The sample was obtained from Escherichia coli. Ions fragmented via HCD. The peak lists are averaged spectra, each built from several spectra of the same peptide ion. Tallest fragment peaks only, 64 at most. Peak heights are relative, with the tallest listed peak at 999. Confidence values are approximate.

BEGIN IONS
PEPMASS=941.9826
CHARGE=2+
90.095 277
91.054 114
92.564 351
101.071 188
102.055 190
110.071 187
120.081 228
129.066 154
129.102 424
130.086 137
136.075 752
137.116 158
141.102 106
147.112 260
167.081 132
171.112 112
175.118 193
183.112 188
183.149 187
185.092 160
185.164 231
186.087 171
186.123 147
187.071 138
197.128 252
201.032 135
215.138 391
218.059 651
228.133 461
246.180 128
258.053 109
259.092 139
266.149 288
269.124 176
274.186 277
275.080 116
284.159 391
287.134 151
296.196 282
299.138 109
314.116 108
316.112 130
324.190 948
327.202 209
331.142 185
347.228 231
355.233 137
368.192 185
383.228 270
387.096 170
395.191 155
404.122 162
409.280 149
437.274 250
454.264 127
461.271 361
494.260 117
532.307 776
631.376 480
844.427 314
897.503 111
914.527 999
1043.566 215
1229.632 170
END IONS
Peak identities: 102.06 (imm E); 129.10 (y1-H2O); 130.09 (y1-NH3); 147.11 (y1); 197.13 (a2); 246.18 (y2); 266.15 (internal-PSV-H2O); 269.12 (internal-ANT-H2O); 275.08 (internal-NCG); 284.16 (internal-PSV); 287.13 (internal-ANT); 296.20 (a3); 316.11 (internal-GEE); 324.19 (b3); 327.20 (internal-VLN); 331.14 (internal-LNC); 347.23 (y3); 383.23 (internal-PSVV); 404.12 (internal-NCGE); 409.28 (a4); 437.27 (b4); 454.26 (internal-PSVVA); 461.27 (y4); 532.31 (y5); 631.38 (y6); 897.50 (y9-NH3); 914.53 (y9); 1043.57 (y10); 1229.63 (y12)
Sequences that fit:
* Q[Gln->pyro-Glu]IVLNCGEEPSVVANTVK (almost certain)
Molecular formula: C81H135N21O28S
Calculated monoisotopic mass: 1881.9506 Da
Organism: Escherichia coli
Residues the ladder does not order: Q1-V3, N5-C6, G7-E8, P10-V12